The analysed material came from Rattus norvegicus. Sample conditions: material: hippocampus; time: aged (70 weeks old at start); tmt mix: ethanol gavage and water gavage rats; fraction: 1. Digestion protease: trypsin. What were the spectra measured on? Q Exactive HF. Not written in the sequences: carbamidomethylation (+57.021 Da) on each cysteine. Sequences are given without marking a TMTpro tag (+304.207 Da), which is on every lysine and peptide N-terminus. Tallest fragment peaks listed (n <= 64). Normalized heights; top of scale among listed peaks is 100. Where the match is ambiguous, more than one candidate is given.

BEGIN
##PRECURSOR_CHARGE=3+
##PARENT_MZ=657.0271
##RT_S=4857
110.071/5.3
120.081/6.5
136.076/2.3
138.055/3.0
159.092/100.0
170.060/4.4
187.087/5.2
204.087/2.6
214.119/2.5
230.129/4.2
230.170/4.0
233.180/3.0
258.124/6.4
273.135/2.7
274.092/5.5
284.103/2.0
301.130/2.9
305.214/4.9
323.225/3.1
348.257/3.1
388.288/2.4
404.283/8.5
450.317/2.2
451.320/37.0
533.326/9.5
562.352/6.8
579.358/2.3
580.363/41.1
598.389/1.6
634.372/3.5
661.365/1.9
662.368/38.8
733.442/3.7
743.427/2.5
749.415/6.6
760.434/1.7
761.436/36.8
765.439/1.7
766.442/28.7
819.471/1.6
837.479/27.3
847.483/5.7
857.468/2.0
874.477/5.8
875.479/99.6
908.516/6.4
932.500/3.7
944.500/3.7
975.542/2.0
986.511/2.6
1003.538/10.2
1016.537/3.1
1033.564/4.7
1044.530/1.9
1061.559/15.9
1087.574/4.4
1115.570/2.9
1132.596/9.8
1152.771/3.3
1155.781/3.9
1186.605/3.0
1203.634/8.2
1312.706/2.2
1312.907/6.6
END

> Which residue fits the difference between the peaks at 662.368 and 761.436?
The peaks are 99.068 apart, matching valine (V) with residue mass 99.068.

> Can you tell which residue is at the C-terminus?
Lysine, K.

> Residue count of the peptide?
Peptide length = 11 residues.

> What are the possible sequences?
#1 VEEVNWAAWEK (confidence 99%)

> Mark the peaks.
y1 +K = 451.32; y2 +E = 580.36; y3 +W = 766.44; y4 +A = 837.48; y5 +A = 908.52; b1 +V = 404.28; b2 +E = 533.33; b3 +E = 662.37; b4 +V = 761.44; b5 +N = 875.48; b6 +W = 1061.56; b7 +A = 1132.60; b8 +A = 1203.63; y2-H2O = 562.35; y3-NH3 = 749.42; y4-H2O = 819.47; b4-H2O = 743.43; b5-H2O = 857.47; b6-NH3 = 1044.53; b7-NH3 = 1115.57; b8-NH3 = 1186.61; a3 = 634.37; a4 = 733.44; a5 = 847.48; a6 = 1033.56; internal-VN = 214.12; internal-WA-CO = 230.13; internal-WA = 258.12; internal-NW-CO = 273.14; internal-NW = 301.13; immonium W = 159.09; intact tag = 305.21

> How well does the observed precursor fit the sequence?
Theoretical m/z 657.0273; mass error -0.4 ppm.

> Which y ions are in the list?
y1, y2, y3, y4 and y5.

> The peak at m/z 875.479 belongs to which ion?
Identity of m/z 875.479: b5 - the first 5 residues (VEEVN), charge 1+.